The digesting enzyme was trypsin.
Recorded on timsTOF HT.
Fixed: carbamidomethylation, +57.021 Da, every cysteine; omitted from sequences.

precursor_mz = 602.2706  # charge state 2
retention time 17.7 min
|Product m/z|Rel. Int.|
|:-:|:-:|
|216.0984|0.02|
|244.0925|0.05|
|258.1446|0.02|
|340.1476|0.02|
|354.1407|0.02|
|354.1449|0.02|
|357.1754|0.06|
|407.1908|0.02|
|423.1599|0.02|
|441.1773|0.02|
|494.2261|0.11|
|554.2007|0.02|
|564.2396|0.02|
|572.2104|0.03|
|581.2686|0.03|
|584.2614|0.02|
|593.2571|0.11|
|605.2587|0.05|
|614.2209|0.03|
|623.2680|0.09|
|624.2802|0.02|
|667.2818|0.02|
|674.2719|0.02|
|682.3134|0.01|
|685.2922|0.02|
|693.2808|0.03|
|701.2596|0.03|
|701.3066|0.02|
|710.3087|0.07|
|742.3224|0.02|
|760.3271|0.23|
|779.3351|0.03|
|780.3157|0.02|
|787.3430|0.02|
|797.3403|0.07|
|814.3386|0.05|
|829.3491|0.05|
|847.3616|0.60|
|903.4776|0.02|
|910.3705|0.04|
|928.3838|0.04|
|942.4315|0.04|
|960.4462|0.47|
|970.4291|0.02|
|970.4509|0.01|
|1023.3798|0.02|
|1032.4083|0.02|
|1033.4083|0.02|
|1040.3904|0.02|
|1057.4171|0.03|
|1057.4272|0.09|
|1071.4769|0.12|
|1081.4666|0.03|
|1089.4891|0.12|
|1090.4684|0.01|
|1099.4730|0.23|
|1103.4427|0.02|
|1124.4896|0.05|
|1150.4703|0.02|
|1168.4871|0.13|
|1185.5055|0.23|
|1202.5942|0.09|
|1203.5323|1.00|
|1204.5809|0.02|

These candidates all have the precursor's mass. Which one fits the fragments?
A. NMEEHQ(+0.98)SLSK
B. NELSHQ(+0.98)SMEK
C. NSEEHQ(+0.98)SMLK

B: NELSHQ(+0.98)SMEK. Compare the matched b and y ions: 2 for A, 14 for B and 2 for C.

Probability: 0.99
Peak identities:
1203.5323 p
847.3616 y7
960.4462 y8
760.3271 y6
1089.4891 y9
1071.4769 y9-H2O
494.2261 y4
593.2571 p-H2O++
623.2680 y5
1057.4272 b9
797.3403 b7
710.3087 b6
357.1754 b3
829.3491 y7-H2O
605.2587 y5-H2O
244.0925 b2
928.3838 b8
942.4315 y8-H2O
910.3705 b8-H2O
693.2808 b6-NH3
581.2686 b5
779.3351 b7-H2O
354.1407 int SHQ(+0.98)
407.1908 y3
1040.3904 b9-NH3
780.3157 b7-NH3
564.2396 b5-NH3
258.1446 y2-H2O
216.0984 a2
742.3224 y6-H2O
340.1476 b3-NH3
682.3134 a6